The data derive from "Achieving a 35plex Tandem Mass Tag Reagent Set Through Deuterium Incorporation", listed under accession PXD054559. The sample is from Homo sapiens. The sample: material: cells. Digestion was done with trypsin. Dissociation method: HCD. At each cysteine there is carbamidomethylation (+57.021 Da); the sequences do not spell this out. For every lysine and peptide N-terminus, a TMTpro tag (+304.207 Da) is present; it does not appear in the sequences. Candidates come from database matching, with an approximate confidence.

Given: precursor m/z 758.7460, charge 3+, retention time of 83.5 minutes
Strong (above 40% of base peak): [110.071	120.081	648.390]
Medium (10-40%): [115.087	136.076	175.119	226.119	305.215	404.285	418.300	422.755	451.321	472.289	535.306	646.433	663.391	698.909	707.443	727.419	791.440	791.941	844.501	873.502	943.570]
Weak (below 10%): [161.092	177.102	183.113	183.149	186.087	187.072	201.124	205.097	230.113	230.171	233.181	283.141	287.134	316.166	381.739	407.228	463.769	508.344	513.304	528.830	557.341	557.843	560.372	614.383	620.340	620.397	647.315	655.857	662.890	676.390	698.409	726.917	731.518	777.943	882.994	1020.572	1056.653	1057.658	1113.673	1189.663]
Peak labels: immonium H at 110.071, immonium F at 120.081, y2 at 161.092, int. PNA at 283.141, int. TQG at 287.134, cleaved tag at 305.215, b1 at 404.285, b5^2 at 422.755, b6^2 at 472.289, b7^2 at 528.830, b8^2 at 557.341, b8^2 isotope at 557.843, b3 at 560.372, b10^2 at 662.890, b10^2 isotope at 663.391, b11^2 at 698.409, b4 at 707.443, b12^2 at 726.917, b12^2 isotope at 727.419, b13^2 at 791.440, b5 at 844.501, b15-NH3^2 at 882.994, b6 at 943.570, b7 at 1056.653, b7 isotope at 1057.658, b8 at 1113.673
Leading candidate: VVGFHVLGPNAGEVTQGFAA
Confidence: very strong
Mods: only the fixed ones
Molecular formula: C98[13C]7H161N25[15N]2O29
Calculated mass: 2273.2129 Da
Precursor mass error: +1.4 ppm
Share of listed intensity explained: 47%
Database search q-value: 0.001
Protein match: Thioredoxin reductase 1, cytoplasmic (TXNRD1, Q16881)
Neutral mass: 2273.216 Da
Residues whose order the peaks leave open: V2-G3, P9-N10, V14-F18